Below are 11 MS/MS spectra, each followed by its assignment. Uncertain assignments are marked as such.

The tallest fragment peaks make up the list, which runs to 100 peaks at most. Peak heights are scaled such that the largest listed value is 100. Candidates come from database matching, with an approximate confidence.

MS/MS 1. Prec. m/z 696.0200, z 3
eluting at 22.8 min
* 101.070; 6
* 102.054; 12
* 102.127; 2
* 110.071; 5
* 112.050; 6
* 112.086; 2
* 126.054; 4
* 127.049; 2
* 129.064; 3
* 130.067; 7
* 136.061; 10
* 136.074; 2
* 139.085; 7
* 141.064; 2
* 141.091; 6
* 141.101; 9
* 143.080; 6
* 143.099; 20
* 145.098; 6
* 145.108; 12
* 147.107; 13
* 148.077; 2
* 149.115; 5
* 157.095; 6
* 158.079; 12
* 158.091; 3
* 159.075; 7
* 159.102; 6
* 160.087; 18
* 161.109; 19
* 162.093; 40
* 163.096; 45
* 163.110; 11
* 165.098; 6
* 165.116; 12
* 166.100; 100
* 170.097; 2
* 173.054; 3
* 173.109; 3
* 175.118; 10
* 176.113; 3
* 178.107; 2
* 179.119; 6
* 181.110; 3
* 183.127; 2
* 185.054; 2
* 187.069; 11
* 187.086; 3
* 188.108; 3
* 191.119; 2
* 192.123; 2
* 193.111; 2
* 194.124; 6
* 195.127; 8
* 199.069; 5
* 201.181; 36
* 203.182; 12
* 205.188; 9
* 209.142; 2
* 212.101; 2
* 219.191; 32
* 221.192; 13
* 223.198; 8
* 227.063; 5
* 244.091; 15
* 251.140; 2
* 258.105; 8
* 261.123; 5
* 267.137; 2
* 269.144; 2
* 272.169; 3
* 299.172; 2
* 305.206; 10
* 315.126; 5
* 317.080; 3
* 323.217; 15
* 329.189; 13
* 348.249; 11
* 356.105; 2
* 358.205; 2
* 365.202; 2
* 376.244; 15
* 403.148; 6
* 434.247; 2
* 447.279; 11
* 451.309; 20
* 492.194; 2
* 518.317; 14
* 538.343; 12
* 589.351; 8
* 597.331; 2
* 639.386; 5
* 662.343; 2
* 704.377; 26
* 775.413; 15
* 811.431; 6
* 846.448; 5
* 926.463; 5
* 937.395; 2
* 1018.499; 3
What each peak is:
mz,ion
305.206,intact tag
348.249,a1
376.244,b1
447.279,b2
451.309,y1
518.317,b3
538.343,y2
589.351,b4
639.386,y3
704.377,b5
775.413,b6
811.431,y5
846.448,b7
926.463,y6
1018.499,b9
Call: (itraq8)-AAAADAAGDAADN(deam)GTSK(itraq8)
Chance of being right: 0.90
Modified residues: an iTRAQ 8-plex tag on the N-terminus, deamidation on N13 and an iTRAQ 8-plex tag on K17
Formula: C71[13C]14H140N24[15N]2O34
Explained intensity: 19%
Source protein: Bacchus (Bacc, Q9VQF7)

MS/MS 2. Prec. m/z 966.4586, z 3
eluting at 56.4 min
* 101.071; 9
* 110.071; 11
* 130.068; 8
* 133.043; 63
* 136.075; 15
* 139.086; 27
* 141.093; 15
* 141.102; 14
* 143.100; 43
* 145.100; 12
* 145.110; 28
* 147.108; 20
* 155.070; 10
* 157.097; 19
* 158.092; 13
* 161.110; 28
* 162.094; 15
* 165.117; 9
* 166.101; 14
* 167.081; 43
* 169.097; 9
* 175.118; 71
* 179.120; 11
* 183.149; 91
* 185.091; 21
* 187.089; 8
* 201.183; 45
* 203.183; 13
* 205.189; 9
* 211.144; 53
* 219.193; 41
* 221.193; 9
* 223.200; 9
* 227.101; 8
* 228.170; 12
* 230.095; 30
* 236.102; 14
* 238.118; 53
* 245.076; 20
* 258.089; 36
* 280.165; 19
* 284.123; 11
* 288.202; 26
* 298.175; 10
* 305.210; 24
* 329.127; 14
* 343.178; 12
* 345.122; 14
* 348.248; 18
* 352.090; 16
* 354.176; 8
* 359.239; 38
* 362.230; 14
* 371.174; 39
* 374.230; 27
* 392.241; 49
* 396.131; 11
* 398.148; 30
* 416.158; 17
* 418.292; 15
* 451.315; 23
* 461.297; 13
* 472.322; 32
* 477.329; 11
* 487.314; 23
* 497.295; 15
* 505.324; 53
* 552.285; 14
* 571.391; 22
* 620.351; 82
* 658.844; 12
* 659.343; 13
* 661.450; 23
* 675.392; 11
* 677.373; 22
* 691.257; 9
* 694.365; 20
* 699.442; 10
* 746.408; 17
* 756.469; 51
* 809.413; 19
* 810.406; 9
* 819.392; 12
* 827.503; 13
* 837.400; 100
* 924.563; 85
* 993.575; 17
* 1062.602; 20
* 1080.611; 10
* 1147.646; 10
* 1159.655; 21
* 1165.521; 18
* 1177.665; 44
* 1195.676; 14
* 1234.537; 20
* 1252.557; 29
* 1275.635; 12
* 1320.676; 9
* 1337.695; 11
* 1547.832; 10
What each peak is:
mz,ion
101.071,immonium Q
133.043,immonium C(cam)
158.092,y1-NH3
175.118,y1
280.165,int SPI-H2O
288.202,y2
298.175,int SPI
305.210,intact tag
329.127,int PC(cam)A
345.122,int C(cam)PS
352.090,int PSS(ph)
354.176,int PAGQ
359.239,y3
371.174,int PIC(cam)
392.241,b1
416.158,int PC(cam)AS
472.322,y4
477.329,a2
487.314,b2-H2O
497.295,y10-H3PO4 2+
505.324,b2
571.391,y5
620.351,b3
677.373,b4
699.442,y6
756.469,y7
809.413,a5
819.392,b5-H2O
827.503,y8
837.400,b5
924.563,y9
993.575,y10-H3PO4
1080.611,y11-H3PO4
1165.521,b8
1177.665,y12-H3PO4
1234.537,b9-H2O
1252.557,b9
1275.635,y12
1337.695,y13-H3PO4
1547.832,y15-H3PO4
Call: (itraq8)-SIN(deam)GC(cam)PC(cam)ASPIC(cam)PSS(ph)PAGQVLALR
Chance of being right: 0.90
Modified residues: an iTRAQ 8-plex tag on the N-terminus, deamidation on N3, carbamidomethylation on C5, carbamidomethylation on C7, carbamidomethylation on C12 and phosphorylation on S15
Formula: C111[13C]7H198N34[15N]O41PS3
Explained intensity: 49%
Source protein: Heat shock protein 26 (Hsp26, P02517)

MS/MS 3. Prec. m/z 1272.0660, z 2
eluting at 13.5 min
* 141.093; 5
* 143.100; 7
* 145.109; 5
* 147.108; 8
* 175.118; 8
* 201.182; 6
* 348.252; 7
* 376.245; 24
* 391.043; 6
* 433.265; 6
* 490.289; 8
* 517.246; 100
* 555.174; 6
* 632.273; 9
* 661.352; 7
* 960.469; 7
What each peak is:
mz,ion
175.118,y1
348.252,a1
376.245,b1
433.265,b2
490.289,b3
517.246,y5
632.273,y6
661.352,b5
960.469,b8
Call: (itraq8)-AGGGNQGNYGGNNQGFNN(deam)GGNNR
Chance of being right: 0.85
Competing matches: anything else (0.15)
Modified residues: an iTRAQ 8-plex tag on the N-terminus and deamidation on N18
Formula: C94[13C]7H151N38[15N]O39
Explained intensity: 80%

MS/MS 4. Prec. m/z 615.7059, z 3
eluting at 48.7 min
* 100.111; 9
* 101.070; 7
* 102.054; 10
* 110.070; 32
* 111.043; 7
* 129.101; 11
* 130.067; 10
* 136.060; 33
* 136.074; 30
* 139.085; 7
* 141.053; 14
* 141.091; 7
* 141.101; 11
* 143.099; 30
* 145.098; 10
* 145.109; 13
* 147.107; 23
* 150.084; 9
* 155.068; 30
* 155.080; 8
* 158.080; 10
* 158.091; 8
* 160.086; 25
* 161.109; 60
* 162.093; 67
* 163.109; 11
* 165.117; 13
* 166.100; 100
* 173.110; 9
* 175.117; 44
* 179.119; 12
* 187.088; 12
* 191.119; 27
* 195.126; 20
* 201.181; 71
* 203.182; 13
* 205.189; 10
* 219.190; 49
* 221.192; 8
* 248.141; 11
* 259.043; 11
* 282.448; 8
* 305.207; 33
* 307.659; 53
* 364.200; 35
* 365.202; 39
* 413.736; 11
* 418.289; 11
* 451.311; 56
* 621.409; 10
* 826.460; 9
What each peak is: nothing assigned
Call: unidentified

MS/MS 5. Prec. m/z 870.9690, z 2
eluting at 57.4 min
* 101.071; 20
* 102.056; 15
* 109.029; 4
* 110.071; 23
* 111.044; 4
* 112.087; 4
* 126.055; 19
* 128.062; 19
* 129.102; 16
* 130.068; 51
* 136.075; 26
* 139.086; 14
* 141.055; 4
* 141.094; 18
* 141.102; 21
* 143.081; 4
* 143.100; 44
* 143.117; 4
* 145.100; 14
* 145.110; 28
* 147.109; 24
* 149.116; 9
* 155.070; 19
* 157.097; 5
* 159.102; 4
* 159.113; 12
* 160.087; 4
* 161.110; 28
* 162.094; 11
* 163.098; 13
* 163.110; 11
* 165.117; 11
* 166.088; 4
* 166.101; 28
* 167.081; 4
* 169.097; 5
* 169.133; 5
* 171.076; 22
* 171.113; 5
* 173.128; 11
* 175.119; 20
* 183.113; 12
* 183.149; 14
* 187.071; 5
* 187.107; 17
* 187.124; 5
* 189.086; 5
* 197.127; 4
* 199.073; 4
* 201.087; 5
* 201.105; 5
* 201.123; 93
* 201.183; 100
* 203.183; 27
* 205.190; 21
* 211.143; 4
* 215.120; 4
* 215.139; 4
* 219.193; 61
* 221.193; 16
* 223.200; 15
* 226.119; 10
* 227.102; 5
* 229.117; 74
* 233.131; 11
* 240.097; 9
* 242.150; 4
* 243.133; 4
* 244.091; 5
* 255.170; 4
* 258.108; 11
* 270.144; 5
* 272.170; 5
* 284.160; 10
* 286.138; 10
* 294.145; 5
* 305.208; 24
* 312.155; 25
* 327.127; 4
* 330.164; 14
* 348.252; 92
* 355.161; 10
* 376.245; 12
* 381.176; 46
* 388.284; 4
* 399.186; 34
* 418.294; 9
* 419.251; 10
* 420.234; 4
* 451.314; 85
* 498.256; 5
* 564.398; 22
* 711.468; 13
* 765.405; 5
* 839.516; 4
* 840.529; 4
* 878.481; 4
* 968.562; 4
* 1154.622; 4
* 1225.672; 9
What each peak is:
mz,ion
101.071,immonium Q
102.056,immonium E
201.123,a2
229.117,b2
258.108,int ADA
286.138,int VAD
305.208,intact tag
312.155,b3-H2O
330.164,b3
399.186,b4-H2O
451.314,y1
498.256,b5-H2O
564.398,y2
711.468,y3
839.516,y4
968.562,y5
1154.622,y7
1225.672,y8
Call: DLTSVADAEQFLK(itraq8)
Chance of being right: 0.99
Modified residues: an iTRAQ 8-plex tag on K13
Formula: C70[13C]7H125N18[15N]O26
Explained intensity: 28%
Source protein: Protein disulfide-isomerase (Pdi, P54399)

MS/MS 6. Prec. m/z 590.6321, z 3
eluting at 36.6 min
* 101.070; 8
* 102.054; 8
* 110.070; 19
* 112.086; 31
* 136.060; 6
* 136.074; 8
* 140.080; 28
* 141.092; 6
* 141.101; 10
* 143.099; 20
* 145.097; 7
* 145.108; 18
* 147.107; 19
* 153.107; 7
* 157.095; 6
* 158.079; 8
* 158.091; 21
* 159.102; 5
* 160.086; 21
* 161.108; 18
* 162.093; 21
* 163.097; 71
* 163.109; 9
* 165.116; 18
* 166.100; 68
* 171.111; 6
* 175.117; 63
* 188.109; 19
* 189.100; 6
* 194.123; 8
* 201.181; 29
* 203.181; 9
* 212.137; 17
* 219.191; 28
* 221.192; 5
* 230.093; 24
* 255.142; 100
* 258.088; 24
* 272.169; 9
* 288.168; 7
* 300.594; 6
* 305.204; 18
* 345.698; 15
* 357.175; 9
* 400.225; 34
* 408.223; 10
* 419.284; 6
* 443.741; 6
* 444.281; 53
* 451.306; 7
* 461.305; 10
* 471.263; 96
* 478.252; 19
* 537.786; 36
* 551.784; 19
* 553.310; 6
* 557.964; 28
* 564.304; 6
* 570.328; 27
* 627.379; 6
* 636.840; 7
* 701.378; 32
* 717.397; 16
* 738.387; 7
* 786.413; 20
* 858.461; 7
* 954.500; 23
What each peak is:
mz,ion
112.086,immonium R-NH3
158.091,y1-NH3
171.111,int VA
175.117,y1
230.093,int PC(cam)-CO
255.142,y2-NH3
258.088,int PC(cam)
272.169,y2
400.225,y4
408.223,b4 2+
443.741,b5 2+
461.305,b1
471.263,y5
478.252,b6-H3PO4 2+
551.784,b7-H3PO4 2+
557.964,precursor-H3PO4 3+
570.328,y6
636.840,b9-H3PO4 2+
717.397,y7
786.413,y8-H3PO4
954.500,y10-H3PO4
Call: (itraq8)-RPC(cam)PAS(ph)FVAGAPR
Chance of being right: 0.99
Modified residues: an iTRAQ 8-plex tag on the N-terminus, carbamidomethylation on C3 and phosphorylation on S6
Formula: C67[13C]7H121N23[15N]O22PS
Explained intensity: 44%

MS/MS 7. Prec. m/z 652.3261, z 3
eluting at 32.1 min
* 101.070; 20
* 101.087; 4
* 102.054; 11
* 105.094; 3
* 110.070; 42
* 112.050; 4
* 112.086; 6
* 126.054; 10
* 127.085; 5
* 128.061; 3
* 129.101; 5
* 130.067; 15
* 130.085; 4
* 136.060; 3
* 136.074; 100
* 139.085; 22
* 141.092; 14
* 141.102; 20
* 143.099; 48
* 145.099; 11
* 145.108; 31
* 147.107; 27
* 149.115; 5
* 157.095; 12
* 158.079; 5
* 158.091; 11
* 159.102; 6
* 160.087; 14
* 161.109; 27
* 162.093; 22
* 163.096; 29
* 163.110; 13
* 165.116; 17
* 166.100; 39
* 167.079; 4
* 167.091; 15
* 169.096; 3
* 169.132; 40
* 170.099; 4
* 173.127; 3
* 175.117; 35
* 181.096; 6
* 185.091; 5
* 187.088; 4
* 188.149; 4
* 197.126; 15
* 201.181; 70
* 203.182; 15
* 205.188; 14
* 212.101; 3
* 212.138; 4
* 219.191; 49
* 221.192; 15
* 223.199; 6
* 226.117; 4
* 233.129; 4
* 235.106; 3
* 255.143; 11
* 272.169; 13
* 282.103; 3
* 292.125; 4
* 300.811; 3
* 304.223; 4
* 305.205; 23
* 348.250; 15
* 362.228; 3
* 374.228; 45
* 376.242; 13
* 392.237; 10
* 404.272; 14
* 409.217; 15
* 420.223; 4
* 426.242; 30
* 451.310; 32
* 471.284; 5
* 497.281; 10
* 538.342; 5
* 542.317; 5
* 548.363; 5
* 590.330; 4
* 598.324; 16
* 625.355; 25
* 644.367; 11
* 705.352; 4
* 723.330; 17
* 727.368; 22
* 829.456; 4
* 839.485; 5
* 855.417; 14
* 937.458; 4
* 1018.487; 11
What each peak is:
mz,ion
101.070,immonium Q
102.054,immonium E
112.086,immonium R-NH3
136.074,immonium Y
158.091,y1-NH3
175.117,y1
226.117,int APG
255.143,y2-NH3
272.169,y2
409.217,y4-NH3
426.242,y4
471.284,b2-H3PO4
497.281,y5
542.317,b3-H3PO4
598.324,y6
723.330,b4-H2O
727.368,y7
839.485,b6-H3PO4
855.417,y8
937.458,b6
1018.487,y9
Call: (itraq8)-S(ph)PATPVYQETAPGPR
Chance of being right: 0.90
Competing matches: (itraq8)-SPAT(ph)PVYQETAPGPR (0.10)
These differ only in where the modification sits.
Modified residues: an iTRAQ 8-plex tag on the N-terminus and phosphorylation on S1
Formula: C76[13C]7H132N22[15N]O29P
Explained intensity: 27%
Source protein: Signal recognition particle subunit SRP72 (Srp72, Q5BHY9)

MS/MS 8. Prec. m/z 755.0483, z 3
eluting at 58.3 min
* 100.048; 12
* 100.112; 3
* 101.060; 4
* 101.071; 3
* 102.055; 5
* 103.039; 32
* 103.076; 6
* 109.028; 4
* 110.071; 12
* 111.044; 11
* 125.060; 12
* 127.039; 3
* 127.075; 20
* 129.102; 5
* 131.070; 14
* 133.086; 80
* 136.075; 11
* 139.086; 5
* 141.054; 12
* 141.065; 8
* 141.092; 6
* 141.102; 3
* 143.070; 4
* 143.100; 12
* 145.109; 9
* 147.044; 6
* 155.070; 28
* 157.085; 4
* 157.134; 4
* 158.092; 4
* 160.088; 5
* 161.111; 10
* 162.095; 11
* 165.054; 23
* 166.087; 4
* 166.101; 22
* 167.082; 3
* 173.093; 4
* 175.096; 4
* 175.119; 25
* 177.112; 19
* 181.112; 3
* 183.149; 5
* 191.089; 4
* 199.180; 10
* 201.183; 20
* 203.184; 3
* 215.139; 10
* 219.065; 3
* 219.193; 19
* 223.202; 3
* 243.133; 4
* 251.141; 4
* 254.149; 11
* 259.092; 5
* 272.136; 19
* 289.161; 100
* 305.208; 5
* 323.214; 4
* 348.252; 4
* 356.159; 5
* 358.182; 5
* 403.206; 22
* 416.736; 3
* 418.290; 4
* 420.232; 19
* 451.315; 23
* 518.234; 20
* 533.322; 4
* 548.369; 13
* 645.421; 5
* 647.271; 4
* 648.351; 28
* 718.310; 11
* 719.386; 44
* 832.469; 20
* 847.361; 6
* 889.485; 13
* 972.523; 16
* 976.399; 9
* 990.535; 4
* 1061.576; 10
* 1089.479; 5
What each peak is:
mz,ion
102.055,immonium E
158.092,y1-NH3
175.119,y1
272.136,y2-NH3
289.161,y2
420.232,b1
518.234,y4
533.322,b2
647.271,y5
648.351,b3
718.310,y6
719.386,b4
832.469,b5
847.361,y7
889.485,b6
972.523,b7-H2O
976.399,y8
990.535,b7
1061.576,b8
1089.479,y9
Call: (itraq8)-DLDALGTALLEEAENN(deam)NR
Chance of being right: 0.70
Competing matches: (itraq8)-DLDALGTALLEEAEN(deam)NNR (0.25)
These differ only in where the modification sits.
Source protein: FGFR1 oncogene partner 2 homolog (Fgop2, Q9VM65)

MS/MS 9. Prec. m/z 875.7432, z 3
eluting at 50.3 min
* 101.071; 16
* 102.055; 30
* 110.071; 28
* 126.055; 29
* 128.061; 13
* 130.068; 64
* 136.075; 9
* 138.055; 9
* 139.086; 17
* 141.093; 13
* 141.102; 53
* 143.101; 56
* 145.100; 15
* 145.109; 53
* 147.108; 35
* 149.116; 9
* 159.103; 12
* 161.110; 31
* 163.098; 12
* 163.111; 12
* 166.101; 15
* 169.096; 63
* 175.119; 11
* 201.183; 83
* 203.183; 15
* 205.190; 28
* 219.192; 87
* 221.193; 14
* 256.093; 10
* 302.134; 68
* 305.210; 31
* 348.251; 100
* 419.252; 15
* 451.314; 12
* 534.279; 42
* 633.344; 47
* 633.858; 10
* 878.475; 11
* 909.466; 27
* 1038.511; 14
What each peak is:
mz,ion
102.055,immonium E
302.134,y3
305.210,intact tag
419.252,b1
534.279,b2
633.344,b3
878.475,y6
909.466,b5
1038.511,b6
Call: (itraq8)-NDVFEELNES(ph)GEGSK(itraq8)PAD
Chance of being right: 0.65
Competing matches: (itraq8)-NDVFEELNESGEGS(ph)K(itraq8)PAD (0.15); anything else (0.20)
These differ only in where the modification sits.

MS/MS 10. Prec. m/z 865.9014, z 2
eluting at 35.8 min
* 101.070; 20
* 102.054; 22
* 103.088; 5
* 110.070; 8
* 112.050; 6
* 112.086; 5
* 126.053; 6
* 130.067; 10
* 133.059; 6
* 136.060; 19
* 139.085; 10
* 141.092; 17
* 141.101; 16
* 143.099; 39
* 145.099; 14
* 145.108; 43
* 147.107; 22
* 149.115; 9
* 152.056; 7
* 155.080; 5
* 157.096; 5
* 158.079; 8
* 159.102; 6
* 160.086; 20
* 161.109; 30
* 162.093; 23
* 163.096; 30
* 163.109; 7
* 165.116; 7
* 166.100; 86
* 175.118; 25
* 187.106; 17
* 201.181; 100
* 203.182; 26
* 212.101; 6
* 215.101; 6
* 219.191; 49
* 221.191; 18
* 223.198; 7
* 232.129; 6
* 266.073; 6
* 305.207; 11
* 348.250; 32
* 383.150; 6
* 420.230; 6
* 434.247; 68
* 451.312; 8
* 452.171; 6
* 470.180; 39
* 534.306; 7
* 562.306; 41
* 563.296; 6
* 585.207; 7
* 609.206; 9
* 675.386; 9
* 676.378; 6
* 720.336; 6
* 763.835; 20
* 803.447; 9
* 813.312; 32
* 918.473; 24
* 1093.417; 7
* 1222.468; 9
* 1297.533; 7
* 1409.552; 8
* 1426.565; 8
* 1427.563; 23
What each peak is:
mz,ion
101.070,immonium Q
102.054,immonium E
187.106,y2-H2O
305.207,intact tag
434.247,b1
452.171,y4-H2O
470.180,y4
562.306,b2
585.207,y5
675.386,b3
803.447,b4
813.312,y7
918.473,b5
1297.533,y11
Call: (itraq8)-EQIQDVEDQDVS plus a sodium ion in place of a proton (+21.982 Da), site not determined
Chance of being right: 0.90

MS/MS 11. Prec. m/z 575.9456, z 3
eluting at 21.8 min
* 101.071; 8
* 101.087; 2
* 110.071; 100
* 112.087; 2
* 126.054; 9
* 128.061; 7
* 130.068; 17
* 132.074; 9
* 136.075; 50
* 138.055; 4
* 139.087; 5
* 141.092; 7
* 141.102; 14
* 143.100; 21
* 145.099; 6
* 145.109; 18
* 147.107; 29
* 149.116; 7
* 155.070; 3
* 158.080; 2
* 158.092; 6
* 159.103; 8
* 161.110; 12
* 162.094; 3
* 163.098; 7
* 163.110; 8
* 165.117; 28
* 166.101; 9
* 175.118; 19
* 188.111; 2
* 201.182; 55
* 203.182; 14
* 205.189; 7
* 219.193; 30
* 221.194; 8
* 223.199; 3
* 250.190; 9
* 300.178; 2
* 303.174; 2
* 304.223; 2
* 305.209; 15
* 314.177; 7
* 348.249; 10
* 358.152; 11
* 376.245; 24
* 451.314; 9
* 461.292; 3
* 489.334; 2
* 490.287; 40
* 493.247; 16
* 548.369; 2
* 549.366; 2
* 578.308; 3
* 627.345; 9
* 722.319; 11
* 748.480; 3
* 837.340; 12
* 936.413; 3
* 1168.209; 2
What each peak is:
mz,ion
110.071,immonium H
112.087,immonium R-NH3
136.075,immonium Y
158.092,y1-NH3
175.118,y1
305.209,intact tag
314.177,b3 2+
348.249,a1
376.245,b1
490.287,b2
493.247,y4
627.345,b3
722.319,y7
837.340,y8
936.413,y9
Call: (itraq8)-ANHYVN(deam)GGDFGNR
Chance of being right: 0.90
Modified residues: an iTRAQ 8-plex tag on the N-terminus and deamidation on N6
Formula: C67[13C]7H108N23[15N]O24
Explained intensity: 44%
Source protein: Large ribosomal subunit protein uL30 (RpL7, P32100)

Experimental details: The sample is from Drosophila melanogaster. The study asks how Wolbachia (wMel) infection changes the phosphoproteome of the male reproductive system of Drosophila melanogaster, in relation to spermatogenesis. Male reproductive systems from Wolbachia-infected flies and uninfected (Wolbachia-free) flies were compared in three biological replicates each using iTRAQ labelling and phosphopeptide enrichment. Sample details: material: male reproductive system (testis, accessory gland, ejaculatory duct, ejaculatory bulb); extract: TiO2 phosphopeptide enrichment; mixed conditions: Wolbachia wMel-infected and uninfected males, 3 replicates each. The enzyme used for digestion was trypsin. For these measurements the instrument was Q Exactive HF and fragmentation was done by HCD.